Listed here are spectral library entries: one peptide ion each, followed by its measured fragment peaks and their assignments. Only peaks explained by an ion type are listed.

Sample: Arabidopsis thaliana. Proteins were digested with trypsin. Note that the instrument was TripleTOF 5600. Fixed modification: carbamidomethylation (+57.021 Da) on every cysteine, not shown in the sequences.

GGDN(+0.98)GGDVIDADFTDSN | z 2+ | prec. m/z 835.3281
• 220.0938 | 21 = y2
• 302.0987 | 11 = internal DAD
• 317.1124 | 7 = y3-H2O
• 335.1188 | 9 = y3
• 418.1563 | 9 = y4-H2O
• 436.1703 | 39 = y4
• 441.1323 | 7 = b6-H2O
• 556.1653 | 31 = b7-H2O
• 574.1772 | 27 = b7
• 583.2393 | 34 = y5
• 645.2483 | 11 = a8
• 655.2401 | 37 = b8-H2O
• 673.2407 | 43 = b8
• 698.2643 | 36 = y6
• 768.3018 | 24 = b9-H2O
• 786.3193 | 100 = b9
• 866.3226 | 14 = y8-H2O
• 883.3337 | 7 = b10-H2O
• 884.3328 | 73 = y8
• 972.4001 | 21 = b11
• 997.4219 | 41 = y9
• 1069.4158 | 9 = b12-H2O
• 1087.4263 | 48 = b12
• 1216.4918 | 8 = b13-H2O
• 1234.4838 | 25 = b13
• 1335.5569 | 15 = b14
• 1450.5552 | 16 = b15
• 1537.5815 | 21 = b16
Reliability: 90%

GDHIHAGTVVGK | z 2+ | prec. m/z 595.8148
• 110.0736 | 33 = H immonium
• 129.1031 | 17 = y1-H2O
• 130.0883 | 13 = y1-NH3
• 147.1140 | 10 = y1
• 209.1020 | 17 = internal HA
• 292.1047 | 48 = b3-H2O
• 303.2051 | 17 = y3
• 310.1138 | 100 = b3
• 395.2010 | 21 = a4
• 402.2737 | 12 = y4
• 405.1905 | 12 = b4-H2O
• 423.2009 | 23 = b4
• 509.7985 | 19 = y10(2+)
• 560.2549 | 29 = b5
• 560.3425 | 36 = y6
• 631.2967 | 27 = b6
• 631.3777 | 21 = y7
• 750.4177 | 15 = y8-H2O
• 768.4339 | 83 = y8
• 771.3502 | 31 = b8-H2O
• 789.3568 | 21 = b8
• 870.4168 | 23 = b9-H2O
• 881.5120 | 17 = y9
• 888.4321 | 23 = b9
• 987.4980 | 42 = b10
Reliability: 99%

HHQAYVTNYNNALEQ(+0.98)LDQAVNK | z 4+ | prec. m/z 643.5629
• 136.0745 | 38 = Y immonium
• 244.0913 | 39 = internal DQ
• 261.1563 | 43 = y2
• 275.1228 | 53 = b2
• 315.1284 | 38 = internal DQA
• 360.2195 | 19 = y3
• 385.1729 | 21 = b3-H2O
• 403.1825 | 29 = b3
• 410.2023 | 19 = b7-H2O(2+)
• 431.2582 | 23 = y4
• 471.8801 | 17 = b12(3+)
• 474.2241 | 69 = b4
• 542.2891 | 23 = y5-NH3
• 557.7520 | 23 = b9(2+)
• 559.3260 | 34 = y5
• 609.2842 | 33 = a5
• 637.2836 | 94 = b5
• 671.7978 | 23 = b11(2+)
• 674.3450 | 75 = y6
• 707.3122 | 63 = b12(2+)
• 736.3433 | 45 = b6
• 787.4313 | 46 = y7
• 819.3925 | 22 = b7-H2O
• 837.4036 | 19 = b7
• 916.4761 | 63 = y8
• 951.4442 | 43 = b8
• 1045.5184 | 100 = y9
• 1158.5851 | 55 = y10
• 1228.5470 | 18 = b10
Reliability: 98%